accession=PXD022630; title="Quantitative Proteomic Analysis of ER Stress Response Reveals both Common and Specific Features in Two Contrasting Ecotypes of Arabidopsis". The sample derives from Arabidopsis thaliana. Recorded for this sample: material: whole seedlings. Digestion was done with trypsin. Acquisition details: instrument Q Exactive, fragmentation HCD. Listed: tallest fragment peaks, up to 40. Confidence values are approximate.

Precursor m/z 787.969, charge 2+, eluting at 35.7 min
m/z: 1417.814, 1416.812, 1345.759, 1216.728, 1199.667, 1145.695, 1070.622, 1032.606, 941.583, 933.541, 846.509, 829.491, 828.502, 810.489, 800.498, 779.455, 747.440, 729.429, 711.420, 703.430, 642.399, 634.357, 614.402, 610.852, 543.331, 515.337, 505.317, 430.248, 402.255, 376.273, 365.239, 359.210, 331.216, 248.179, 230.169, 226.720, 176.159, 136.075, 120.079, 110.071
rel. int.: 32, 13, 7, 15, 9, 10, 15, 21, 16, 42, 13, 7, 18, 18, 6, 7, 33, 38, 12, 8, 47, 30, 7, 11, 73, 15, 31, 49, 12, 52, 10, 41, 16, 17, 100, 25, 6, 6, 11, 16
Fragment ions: 376.273 -> y1 | 505.317 -> y2 | 634.357 -> y3 | 747.440 -> y4 | 846.509 -> y5 | 933.541 -> y6 | 1032.606 -> y7 | 1145.695 -> y8 | 1216.728 -> y9 | 359.210 -> b1 | 430.248 -> b2 | 543.331 -> b3 | 642.399 -> b4 | 729.429 -> b5 | 828.502 -> b6 | 941.583 -> b7 | 1070.622 -> b8 | 1199.667 -> b9 | 711.420 -> b5-H2O | 810.489 -> b6-H2O | 331.216 -> a1 | 402.255 -> a2 | 515.337 -> a3 | 614.402 -> a4 | 800.498 -> a6 | 779.455 -> precursor-NH3²⁺ | 230.169 -> tag ion
Interpretation: (+229.16)-EALVSVLEEK(+229.16) - confident
Modified residues: a TMT 6/10/11-plex tag on the N-terminus and a TMT 6/10/11-plex tag on K10
Elemental formula: C65[13C]8H125N13[15N]2O22
Cleavages seen: 9 of 9
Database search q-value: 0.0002
Neutral mass: 1573.923 Da